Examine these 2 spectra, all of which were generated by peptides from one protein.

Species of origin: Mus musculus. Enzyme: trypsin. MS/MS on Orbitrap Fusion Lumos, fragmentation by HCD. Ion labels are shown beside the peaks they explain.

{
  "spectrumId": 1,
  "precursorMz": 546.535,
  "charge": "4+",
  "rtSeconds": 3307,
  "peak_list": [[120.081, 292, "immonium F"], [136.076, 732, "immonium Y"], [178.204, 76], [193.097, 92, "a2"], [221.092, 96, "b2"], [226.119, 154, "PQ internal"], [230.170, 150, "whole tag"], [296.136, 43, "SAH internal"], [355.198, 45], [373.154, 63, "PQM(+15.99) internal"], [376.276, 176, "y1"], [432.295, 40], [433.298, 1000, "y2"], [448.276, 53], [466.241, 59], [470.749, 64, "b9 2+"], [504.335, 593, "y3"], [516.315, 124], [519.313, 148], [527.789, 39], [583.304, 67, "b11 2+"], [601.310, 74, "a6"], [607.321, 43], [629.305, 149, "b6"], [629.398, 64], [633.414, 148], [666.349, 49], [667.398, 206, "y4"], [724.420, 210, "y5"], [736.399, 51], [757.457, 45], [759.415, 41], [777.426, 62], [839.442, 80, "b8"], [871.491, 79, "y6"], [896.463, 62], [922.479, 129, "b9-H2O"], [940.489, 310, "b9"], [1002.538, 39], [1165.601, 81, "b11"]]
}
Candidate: YGLSAHPITPQM(+15.99)FGYAGK(+229.16)
Reliability: 99%

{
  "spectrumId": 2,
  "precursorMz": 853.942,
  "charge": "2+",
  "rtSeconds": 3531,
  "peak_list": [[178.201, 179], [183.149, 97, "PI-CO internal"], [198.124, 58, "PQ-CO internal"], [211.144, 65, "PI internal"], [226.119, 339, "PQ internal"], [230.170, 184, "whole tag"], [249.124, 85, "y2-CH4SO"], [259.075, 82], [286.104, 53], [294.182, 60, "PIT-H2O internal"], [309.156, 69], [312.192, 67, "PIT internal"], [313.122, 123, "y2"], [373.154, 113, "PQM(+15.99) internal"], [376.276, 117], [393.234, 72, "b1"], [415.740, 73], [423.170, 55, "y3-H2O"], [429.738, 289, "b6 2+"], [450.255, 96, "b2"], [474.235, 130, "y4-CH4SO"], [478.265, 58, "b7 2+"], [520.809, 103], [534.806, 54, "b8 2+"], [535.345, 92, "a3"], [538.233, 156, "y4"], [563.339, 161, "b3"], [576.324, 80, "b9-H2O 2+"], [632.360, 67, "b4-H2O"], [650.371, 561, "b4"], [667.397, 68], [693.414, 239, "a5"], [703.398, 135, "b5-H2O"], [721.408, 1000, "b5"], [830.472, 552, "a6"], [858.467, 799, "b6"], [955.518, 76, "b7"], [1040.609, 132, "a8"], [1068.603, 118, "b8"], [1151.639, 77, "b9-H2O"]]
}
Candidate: (+229.16)-YGLSAHPITPQM(+15.99)F
Reliability: 99%

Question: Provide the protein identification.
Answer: Sterol carrier protein 2 (Scp2, P32020).

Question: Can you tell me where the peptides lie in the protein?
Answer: YGLSAHPITPQMF (151-163), YGLSAHPITPQMFGYAGK (151-168).

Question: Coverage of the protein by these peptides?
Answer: They account for 18 of the protein's 547 residues (3%).